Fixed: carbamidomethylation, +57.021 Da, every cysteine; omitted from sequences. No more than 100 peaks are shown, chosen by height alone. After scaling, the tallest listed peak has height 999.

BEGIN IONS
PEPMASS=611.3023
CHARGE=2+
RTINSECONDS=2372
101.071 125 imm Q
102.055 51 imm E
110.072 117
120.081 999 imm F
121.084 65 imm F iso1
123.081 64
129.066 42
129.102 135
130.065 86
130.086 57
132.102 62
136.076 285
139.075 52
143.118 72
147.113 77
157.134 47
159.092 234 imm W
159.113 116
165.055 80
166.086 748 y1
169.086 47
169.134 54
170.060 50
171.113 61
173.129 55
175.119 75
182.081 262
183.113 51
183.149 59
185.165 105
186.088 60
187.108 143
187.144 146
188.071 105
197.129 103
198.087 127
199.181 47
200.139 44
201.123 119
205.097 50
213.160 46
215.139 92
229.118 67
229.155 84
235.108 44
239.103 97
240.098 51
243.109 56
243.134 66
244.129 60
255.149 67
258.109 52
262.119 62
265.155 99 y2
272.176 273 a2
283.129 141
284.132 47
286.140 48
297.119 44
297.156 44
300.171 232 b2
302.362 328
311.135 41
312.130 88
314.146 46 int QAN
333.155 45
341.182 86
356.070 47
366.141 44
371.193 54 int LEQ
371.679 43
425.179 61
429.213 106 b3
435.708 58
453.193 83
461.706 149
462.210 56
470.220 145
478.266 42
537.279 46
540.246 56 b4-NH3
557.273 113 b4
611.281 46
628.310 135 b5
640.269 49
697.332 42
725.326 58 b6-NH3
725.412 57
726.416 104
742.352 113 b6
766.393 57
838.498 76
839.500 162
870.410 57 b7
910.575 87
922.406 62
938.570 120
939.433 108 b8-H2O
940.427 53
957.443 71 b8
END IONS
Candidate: WLEQANQSVF - very high
Chemical formula: C56H80N14O17
Calculated mass: 1220.5826 Da
Mass error: +6.1 ppm
Share of listed intensity explained: 37%
Cleavages seen: 8 of 9
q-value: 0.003
Precursor neutral mass: 1220.590 Da
Peptide ends: one end was not made by the enzyme

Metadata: In terms of species, the sample is from Legionella pneumophila. Digestion: trypsin. Acquisition: HCD on Q Exactive.